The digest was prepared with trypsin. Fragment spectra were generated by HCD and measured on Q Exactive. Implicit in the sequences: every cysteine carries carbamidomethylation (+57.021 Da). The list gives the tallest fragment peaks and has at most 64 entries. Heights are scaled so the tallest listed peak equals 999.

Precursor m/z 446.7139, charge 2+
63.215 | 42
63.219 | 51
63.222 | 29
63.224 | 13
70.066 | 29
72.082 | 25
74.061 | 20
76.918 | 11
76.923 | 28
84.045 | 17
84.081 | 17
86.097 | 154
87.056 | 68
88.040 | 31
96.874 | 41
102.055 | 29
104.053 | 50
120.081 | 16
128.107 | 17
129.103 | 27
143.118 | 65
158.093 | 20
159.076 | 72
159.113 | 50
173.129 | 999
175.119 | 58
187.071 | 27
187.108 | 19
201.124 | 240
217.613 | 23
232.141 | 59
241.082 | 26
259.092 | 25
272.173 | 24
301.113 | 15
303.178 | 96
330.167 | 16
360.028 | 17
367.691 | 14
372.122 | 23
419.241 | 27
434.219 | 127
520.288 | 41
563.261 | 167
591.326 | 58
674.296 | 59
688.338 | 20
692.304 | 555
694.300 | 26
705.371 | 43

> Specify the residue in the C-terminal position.
Arginine (R)

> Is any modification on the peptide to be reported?
No modification to report.

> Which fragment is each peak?
173.129 is a_2, 692.304 is y_6, 201.124 is b_2, 563.261 is y_5, 86.097 is Imm-L/I, 434.219 is y_4, 303.178 is y_3, 232.141 is y_2, 674.296 is y_6-H2O, 175.119 is y_1, 104.053 is Imm-M, 102.055 is Imm-E, 241.082 is internal-EE-H2O, 259.092 is internal-EE, 217.613 is y_4++, 158.093 is y_1-NH3, 84.045 is Imm-E-H2O, 330.167 is b_3

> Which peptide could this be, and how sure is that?
SIEEMAGR (confidence 0.99)

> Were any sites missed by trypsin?
No, none.

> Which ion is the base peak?
The signal at m/z 173.129 corresponds to a_2, namely the first 2 residues (SI), charge 1+, minus CO.